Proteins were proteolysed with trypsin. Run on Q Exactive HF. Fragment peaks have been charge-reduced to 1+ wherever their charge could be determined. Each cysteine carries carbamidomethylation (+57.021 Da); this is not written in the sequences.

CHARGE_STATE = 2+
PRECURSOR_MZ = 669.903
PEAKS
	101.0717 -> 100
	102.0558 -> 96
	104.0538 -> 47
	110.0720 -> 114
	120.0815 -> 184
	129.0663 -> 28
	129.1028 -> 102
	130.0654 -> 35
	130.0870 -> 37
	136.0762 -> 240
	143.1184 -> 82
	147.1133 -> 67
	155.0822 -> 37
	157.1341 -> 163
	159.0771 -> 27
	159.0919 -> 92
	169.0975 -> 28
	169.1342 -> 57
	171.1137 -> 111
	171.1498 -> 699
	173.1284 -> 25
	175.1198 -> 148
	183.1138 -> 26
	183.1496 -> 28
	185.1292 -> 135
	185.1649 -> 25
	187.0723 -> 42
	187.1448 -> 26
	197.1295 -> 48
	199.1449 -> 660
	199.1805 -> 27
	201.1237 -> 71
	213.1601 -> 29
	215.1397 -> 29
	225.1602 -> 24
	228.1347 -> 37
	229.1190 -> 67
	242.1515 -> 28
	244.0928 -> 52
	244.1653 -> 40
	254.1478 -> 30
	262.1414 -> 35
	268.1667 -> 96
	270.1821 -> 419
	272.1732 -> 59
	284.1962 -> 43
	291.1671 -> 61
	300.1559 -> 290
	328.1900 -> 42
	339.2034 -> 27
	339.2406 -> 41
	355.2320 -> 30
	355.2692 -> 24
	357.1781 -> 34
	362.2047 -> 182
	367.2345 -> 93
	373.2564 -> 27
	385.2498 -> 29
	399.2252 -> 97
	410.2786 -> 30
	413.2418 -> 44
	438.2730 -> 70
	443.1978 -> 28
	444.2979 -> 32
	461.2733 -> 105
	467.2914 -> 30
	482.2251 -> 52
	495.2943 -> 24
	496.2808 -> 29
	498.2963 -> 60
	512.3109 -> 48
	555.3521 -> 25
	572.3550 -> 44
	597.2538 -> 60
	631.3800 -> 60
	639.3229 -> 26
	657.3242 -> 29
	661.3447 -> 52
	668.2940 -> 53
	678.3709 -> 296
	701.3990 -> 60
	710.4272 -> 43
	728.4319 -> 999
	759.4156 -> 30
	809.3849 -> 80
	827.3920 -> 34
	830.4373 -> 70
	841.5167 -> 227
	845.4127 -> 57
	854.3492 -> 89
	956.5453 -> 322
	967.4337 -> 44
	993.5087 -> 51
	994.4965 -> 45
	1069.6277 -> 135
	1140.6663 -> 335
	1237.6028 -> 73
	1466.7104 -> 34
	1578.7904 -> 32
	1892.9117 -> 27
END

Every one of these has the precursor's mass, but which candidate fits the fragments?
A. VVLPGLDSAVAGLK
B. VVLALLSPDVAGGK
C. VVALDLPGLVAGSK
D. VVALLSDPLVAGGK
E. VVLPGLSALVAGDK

VVALDLPGLVAGSK, candidate C. Compare the matched b and y ions: 3 for A, 4 for B, 13 for C, 6 for D and 4 for E.

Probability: 99%
Assignments: 147.1133: y1 | 291.1671: y3 | 362.2047: y4 | 461.2733: y5 | 631.3800: y7 | 728.4319: y8 | 841.5167: y9 | 956.5453: y10 | 1069.6277: y11 | 1140.6663: y12 | 199.1449: b2 | 270.1821: b3 | 498.2963: b5 | 129.1028: y1-H2O | 130.0870: y1-NH3 | 710.4272: y8-H2O | 171.1498: a2 | 101.0717: internal AG-CO | 129.0663: internal AG | 143.1184: internal VA-CO | 155.0822: internal PG | 157.1341: internal AL-CO | 171.1137: internal VA | 185.1292: internal AL | 185.1649: internal LV-CO | 201.1237: internal LD-CO | 213.1601: internal LV | 228.1347: internal VAG | 229.1190: internal LD | 268.1667: internal LPG | 284.1962: internal VAL | 300.1559: internal ALD | 367.2345: internal PGLV | 399.2252: internal VALD | 413.2418: internal ALDL | 438.2730: internal PGLVA | 495.2943: internal PGLVAG